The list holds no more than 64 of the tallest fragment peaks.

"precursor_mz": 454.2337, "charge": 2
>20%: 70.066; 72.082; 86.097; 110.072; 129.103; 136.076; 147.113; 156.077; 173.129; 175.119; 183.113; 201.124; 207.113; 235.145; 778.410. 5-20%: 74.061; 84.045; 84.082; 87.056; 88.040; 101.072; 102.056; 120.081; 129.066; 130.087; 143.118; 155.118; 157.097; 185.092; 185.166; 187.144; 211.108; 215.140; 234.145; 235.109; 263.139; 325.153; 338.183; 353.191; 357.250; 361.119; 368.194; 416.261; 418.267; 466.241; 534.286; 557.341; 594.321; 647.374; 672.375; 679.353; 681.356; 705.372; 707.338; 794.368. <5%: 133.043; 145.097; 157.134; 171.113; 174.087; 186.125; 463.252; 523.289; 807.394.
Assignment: LSC(cam)EALSK - confident, 99%
Modifications: carbamidomethylation on C3; Formula: C37H66N10O14S; Explained intensity: 32%; Cleavages seen: 5 of 7; Source protein: Dihydroxyacetone kinase (SMACR_02626, A0A8S9A4M4); Location: 530-537; Taxon: Sordaria macrospora; Measured neutral mass: 906.453 Da
Assigned peaks: 147.113 is y1, 234.145 is y2, 418.267 is y4, 707.338 is y6, 794.368 is y7, 201.124 is b2, 129.103 is y1-H2O, 130.087 is y1-NH3, 183.113 is b2-H2O, 173.129 is a2, 361.119 is int(C(cam)EA), 84.045 is imm. E-H2O, 84.082 is imm. K-NH3, 86.097 is imm. L/I, 102.056 is imm. E, 133.043 is imm. C(cam)

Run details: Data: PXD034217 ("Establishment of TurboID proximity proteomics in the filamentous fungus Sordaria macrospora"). Taxon: Sordaria macrospora. Recorded for this sample: material: mycelium; medium: Sordaria Westergaard's medium with 50 nM biotin and 40 mg/L arginine; time: 4 days growth; treatment: biotin boost 10 µM, 30 min; extract: biotin affinity purification (Strep-Tactin). The proteins underwent trypsin digestion. The mass spectrometer used for acquisition was Q Exactive HF. Peaks come from MaxQuant's processed lists, in which most multiply charged fragments are given as 1+.